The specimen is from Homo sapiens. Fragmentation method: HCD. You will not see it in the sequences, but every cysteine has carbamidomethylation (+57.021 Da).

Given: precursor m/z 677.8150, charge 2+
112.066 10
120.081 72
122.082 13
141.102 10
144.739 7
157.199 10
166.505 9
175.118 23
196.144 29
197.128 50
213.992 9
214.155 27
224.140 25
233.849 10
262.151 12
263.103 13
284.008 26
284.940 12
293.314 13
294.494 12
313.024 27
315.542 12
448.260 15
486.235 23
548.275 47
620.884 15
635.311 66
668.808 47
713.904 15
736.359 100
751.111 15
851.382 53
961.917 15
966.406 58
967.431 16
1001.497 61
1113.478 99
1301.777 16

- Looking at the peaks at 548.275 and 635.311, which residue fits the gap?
  The two peaks differ by 87.036; this matches serine (S), residue mass 87.032.

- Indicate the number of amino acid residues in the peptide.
  Residue count: 12.

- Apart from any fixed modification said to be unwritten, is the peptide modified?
  No, there is none to report.

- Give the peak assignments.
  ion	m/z
y1	175.12
y2	262.15
y5	548.28
y6	635.31
y7	736.36
y8	851.38
y9	966.41
y10	1113.48
b2-18	224.14
b4-18	486.24
a2	214.16
parent-18^2+	668.81
internal-FD	263.10
immonium F	120.08

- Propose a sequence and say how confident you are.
  QLFDDTSSAQSR
Certainty: 0.99

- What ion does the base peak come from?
  That's y7 at m/z 736.359, in other words the last 7 residues (TSSAQSR), charge 1+.

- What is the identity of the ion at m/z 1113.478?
  The identity of the m/z 1113.478 peak is y10: the last 10 residues (FDDTSSAQSR), charge 1+.

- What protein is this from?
  Protein YIF1B (YIF1B, Q5BJH7), residues 37 to 48.

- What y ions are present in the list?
  y1, y2, y5, y6, y7, y8, y9 and y10.